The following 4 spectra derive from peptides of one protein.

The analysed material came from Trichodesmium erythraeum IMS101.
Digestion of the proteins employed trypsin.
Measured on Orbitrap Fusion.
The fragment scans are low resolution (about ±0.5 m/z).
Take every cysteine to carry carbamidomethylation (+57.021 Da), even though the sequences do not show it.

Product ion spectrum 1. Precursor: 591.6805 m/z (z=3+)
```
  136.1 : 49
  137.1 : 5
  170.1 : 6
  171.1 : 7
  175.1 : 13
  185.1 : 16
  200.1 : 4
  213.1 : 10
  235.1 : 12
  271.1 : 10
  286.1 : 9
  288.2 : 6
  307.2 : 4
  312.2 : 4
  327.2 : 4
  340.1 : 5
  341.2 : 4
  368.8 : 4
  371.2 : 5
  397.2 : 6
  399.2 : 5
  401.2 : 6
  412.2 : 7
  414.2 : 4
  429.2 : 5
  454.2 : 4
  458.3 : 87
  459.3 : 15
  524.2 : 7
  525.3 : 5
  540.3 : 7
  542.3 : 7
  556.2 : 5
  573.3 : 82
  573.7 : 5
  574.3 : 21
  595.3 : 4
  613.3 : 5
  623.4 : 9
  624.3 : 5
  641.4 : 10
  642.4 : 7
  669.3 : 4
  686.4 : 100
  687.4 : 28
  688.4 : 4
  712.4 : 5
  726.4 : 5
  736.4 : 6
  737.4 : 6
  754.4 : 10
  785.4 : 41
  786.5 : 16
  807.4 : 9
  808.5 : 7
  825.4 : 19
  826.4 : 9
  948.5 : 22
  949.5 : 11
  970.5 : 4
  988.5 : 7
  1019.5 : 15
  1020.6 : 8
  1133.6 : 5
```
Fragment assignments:
- 136.1: Y immonium
- 175.1: y1
- 185.1: a2
- 213.1: b2
- 271.1: y2-NH3
- 288.2: y2
- 401.2: y3
- 412.2: b4
- 458.3: y4
- 459.3: y4 isotope
- 540.3: b5
- 556.2: y5-NH3
- 573.3: y5
- 613.3: a6
- 623.4: b6-H2O
- 641.4: b6
- 669.3: y6-NH3
- 686.4: y6
- 687.4: y6 isotope
- 726.4: a7
- 754.4: b7
- 785.4: y7
- 786.5: y7 isotope
- 807.4: b8-H2O
- 825.4: b8
- 826.4: b8 isotope
- 948.5: y8
- 949.5: y8 isotope
- 970.5: b9-H2O
- 988.5: b9
- 1019.5: y9
- 1020.6: y9 isotope
Proposed sequence: LVAQQTLAYVLDGILR
Posterior probability: 0.98

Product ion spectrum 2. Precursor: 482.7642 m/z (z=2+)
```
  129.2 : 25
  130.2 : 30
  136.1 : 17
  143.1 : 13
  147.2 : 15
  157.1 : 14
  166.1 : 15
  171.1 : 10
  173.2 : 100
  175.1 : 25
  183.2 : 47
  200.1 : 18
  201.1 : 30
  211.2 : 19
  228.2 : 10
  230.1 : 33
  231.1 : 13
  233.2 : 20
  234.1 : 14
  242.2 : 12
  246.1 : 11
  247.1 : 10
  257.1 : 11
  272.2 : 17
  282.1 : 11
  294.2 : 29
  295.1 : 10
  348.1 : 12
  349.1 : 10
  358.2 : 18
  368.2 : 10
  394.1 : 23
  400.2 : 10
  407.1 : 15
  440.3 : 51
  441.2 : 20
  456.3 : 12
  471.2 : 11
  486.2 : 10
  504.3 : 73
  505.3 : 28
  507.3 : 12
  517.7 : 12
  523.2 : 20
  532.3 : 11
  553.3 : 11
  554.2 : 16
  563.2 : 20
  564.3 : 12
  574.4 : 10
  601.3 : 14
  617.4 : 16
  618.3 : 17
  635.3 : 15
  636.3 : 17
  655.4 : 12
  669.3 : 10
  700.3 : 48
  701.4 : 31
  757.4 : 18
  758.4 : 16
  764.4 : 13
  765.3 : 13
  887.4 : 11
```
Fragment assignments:
- 129.2: y1-H2O
- 147.2: y1
- 173.2: a2
- 183.2: b2-H2O
- 201.1: b2
- 294.2: y2
- 348.1: b3
- 407.1: y3
- 504.3: y4
- 505.3: y4 isotope
- 617.4: y5
- 764.4: y6
Proposed sequence: TVM(+15.99)LPIM(+15.99)K
Posterior probability: 0.99

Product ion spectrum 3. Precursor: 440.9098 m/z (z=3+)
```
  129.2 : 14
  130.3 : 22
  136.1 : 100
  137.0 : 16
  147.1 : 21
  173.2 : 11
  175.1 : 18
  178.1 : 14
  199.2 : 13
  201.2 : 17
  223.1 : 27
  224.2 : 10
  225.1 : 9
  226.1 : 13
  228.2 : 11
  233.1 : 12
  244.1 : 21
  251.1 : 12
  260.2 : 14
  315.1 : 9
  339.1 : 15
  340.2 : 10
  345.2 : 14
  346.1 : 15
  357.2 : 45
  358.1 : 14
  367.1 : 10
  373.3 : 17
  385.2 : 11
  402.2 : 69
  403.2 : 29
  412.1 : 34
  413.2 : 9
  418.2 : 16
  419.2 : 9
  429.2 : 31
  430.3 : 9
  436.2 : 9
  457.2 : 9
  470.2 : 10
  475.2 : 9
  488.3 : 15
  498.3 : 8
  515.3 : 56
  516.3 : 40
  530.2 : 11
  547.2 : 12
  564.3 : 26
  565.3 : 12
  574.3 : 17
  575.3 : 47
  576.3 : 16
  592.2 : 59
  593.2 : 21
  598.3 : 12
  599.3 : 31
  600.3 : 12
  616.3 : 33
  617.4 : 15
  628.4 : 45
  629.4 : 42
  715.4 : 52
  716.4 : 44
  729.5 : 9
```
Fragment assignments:
- 136.1: Y immonium
- 147.1: y1
- 260.2: y2
- 315.1: b3
- 373.3: y3
- 412.1: b4-NH3
- 413.2: b4-NH3 isotope
- 429.2: b4
- 430.3: b4 isotope
- 470.2: y4-H2O
- 488.3: y4
- 574.3: b5-H2O
- 592.2: b5
- 593.2: b5 isotope
- 616.3: y5
- 617.4: y5 isotope
- 729.5: y6
Proposed sequence: KGENYIQDLIK
Posterior probability: 0.99

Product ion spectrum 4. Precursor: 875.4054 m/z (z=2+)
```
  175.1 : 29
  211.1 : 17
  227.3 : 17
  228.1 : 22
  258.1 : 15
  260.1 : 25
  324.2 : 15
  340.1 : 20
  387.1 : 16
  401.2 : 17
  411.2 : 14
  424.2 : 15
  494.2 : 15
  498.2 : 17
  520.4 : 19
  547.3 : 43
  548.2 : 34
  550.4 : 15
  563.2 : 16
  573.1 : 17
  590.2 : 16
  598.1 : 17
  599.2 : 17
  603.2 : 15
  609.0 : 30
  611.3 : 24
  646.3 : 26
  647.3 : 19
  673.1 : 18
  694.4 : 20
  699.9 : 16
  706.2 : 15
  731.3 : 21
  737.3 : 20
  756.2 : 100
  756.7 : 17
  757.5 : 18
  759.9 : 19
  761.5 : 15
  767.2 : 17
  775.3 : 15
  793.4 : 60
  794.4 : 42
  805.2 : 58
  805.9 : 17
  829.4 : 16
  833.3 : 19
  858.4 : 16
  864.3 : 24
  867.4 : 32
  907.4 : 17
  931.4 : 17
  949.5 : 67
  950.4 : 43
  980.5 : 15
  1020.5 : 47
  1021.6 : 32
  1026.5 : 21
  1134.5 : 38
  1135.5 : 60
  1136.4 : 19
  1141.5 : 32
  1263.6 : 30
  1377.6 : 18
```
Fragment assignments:
- 175.1: y1
- 260.1: b3
- 401.2: y3-NH3
- 547.3: y4
- 599.2: b6-NH3
- 646.3: y5
- 775.3: y6-H2O
- 793.4: y6
- 858.4: b9
- 931.4: y8-H2O
- 949.5: y8
- 950.4: y8 isotope
- 1020.5: y9
- 1021.6: y9 isotope
- 1134.5: y10
- 1263.6: y11
- 1377.6: y12
Proposed sequence: DGSLNENAGVFVEQDR
Posterior probability: 0.99

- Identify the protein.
  Valine--tRNA ligase (valS, Q10YZ0).

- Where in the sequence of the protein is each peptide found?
  TVMLPIMK (249-256), DGSLNENAGVFVEQDR (304-319), LVAQQTLAYVLDGILR (694-709), KGENYIQDLIK (798-808).

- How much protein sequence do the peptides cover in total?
  Covered residues: 51/911 (6%).